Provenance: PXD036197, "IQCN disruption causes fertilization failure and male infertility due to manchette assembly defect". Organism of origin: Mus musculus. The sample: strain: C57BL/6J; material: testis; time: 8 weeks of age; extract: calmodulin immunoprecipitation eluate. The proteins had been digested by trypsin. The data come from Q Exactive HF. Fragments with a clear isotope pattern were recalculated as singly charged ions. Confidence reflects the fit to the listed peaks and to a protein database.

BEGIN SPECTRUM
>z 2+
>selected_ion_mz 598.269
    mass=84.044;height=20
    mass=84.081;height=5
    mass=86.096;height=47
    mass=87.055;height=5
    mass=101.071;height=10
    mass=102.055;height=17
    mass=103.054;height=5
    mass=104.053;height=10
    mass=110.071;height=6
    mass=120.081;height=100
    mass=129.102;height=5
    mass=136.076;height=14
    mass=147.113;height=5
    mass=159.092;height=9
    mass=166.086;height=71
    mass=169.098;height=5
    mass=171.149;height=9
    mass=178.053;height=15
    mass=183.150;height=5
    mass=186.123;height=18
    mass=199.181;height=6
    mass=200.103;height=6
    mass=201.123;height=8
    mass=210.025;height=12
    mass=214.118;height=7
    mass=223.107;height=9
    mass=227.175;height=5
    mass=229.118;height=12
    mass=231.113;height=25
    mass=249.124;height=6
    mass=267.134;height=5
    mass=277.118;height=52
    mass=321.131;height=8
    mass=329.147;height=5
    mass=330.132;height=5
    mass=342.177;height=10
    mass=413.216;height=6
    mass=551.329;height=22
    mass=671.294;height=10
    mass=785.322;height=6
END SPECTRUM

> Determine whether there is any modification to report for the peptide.
No reportable modification.

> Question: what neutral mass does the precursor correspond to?
1194.523 Da, where the mass equals 2 times (m/z − 1.00728).

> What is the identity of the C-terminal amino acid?
Phenylalanine [F].

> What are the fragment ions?
y1 (166.09); b2 (214.12); b3 (342.18); b4 (413.22); b6 (671.29); y2-H2O (277.12); b7-NH3 (785.32); a1 (87.06); a2 (186.12); internal QA (200.10); internal VE-CO (201.12); internal VE (229.12); internal QAE (329.15); imm. E-H2O (84.04); imm. Q (101.07); imm. E (102.06); imm. M (104.05); imm. F (120.08)

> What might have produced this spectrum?
NVQAEEMVEF, probability 0.99

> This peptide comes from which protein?
ATP synthase F(1) complex subunit alpha, mitochondrial (Atp5f1a, Q03265), residues 89 to 98.

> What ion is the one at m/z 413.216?
Identity of m/z 413.216: b4 - the first 4 residues (NVQA), charge 1+.

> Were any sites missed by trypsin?
The peptide contains none.

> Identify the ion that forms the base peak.
It is imm. F at m/z 120.081: the immonium ion of phenylalanine.